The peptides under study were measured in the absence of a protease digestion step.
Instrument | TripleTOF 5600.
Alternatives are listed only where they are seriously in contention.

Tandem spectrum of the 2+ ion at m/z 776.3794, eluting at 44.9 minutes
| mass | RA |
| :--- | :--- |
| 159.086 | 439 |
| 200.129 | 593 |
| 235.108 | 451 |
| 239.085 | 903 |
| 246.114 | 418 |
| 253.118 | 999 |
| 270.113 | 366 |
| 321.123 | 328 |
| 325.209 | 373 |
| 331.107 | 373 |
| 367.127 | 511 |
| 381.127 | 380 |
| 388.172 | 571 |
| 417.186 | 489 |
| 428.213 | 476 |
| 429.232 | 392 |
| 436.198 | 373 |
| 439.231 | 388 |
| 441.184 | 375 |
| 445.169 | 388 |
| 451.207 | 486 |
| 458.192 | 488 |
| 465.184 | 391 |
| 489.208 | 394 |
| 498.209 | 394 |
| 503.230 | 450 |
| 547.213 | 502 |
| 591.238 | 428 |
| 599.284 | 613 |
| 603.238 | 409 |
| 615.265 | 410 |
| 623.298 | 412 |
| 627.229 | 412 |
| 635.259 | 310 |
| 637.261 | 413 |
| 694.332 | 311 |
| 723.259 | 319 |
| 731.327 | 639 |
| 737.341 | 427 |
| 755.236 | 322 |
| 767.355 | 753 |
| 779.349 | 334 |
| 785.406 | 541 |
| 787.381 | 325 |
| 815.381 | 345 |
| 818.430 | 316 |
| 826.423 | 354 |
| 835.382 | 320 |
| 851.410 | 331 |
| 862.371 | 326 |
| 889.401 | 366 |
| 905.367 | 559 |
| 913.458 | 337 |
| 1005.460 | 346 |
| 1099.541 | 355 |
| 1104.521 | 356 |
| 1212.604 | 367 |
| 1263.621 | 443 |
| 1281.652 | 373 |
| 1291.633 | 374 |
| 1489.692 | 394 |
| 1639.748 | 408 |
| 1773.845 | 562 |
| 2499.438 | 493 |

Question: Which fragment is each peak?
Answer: [(253.118, "y2"), (767.355, "y7"), (388.172, "b3"), (615.265, "b5"), (785.406, "b7"), (913.458, "b8"), (1099.541, "b10"), (1212.604, "b11"), (235.108, "y2-H2O"), (1281.652, "b12-H2O"), (246.114, "a2"), (428.213, "int(LQAD)")]

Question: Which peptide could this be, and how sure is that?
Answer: SWNLNGLQADLSSF
Confidence in the match: very strong, 99%
Alternatives: nothing close

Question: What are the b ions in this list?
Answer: b3, b5, b7, b8, b10 and b11.

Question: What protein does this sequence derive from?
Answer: Low affinity immunoglobulin epsilon Fc receptor (FCER2, P06734), residues 110 to 123.

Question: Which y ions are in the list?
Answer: y2 and y7.